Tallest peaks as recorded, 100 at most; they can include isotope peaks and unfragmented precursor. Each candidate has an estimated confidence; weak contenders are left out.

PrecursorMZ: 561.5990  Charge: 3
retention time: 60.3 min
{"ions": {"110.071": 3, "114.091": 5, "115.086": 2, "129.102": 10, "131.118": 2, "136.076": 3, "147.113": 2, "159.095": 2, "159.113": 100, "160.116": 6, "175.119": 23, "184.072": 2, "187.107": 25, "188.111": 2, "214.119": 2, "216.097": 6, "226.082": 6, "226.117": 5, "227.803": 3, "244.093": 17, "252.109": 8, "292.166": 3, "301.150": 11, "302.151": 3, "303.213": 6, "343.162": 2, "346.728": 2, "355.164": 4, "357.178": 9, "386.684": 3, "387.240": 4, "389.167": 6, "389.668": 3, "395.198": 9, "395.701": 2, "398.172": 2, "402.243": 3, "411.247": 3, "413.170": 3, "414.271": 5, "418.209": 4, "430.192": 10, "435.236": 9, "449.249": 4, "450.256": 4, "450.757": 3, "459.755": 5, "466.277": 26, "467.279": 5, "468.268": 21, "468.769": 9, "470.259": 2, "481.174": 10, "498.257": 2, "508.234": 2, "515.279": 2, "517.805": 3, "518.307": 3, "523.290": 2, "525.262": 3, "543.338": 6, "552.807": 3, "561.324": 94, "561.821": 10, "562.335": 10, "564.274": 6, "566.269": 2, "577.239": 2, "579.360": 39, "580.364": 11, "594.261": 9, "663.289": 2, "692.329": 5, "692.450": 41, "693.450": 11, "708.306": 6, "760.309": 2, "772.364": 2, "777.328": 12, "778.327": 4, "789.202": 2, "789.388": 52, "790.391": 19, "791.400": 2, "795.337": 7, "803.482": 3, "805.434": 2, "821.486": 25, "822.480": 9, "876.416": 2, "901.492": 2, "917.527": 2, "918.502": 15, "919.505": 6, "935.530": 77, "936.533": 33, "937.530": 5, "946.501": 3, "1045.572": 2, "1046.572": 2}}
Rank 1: NHNDLNSVPQEPYR
Confidence in the match: 99%
PTMs: none | Molecular formula: C71H107N23O25 | Backbone bonds with an ion: 10 of 13
Assigned peaks:
110.071  imm H
136.076  imm Y
175.119  y1
252.109  b2
301.150  int NSV
302.151  int NSV isotope
343.162  int NDL
355.164  int PQE
386.684  y6-NH3^2
389.167  b7-H2O^2
389.668  b7-H2O^2 isotope
395.198  y6^2
395.701  y6^2 isotope
398.172  b7^2
418.209  y3-NH3
430.192  int DLNS
435.236  y3
481.174  b4
564.274  y4
566.269  a5
577.239  b5-NH3
594.261  b5
692.329  y5
708.306  b6
772.364  y6-NH3
777.328  b7-H2O
778.327  b7-H2O isotope
789.388  y6
790.391  y6 isotope
791.400  y6 2nd isotope
795.337  b7

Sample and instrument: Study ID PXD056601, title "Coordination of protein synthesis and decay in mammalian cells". Material from Mus musculus was analysed. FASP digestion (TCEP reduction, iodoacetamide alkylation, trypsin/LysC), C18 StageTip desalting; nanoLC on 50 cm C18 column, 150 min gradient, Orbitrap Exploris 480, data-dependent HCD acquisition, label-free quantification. Digestion: trypsin. Spectra were recorded on Orbitrap Exploris 480 using HCD fragmentation.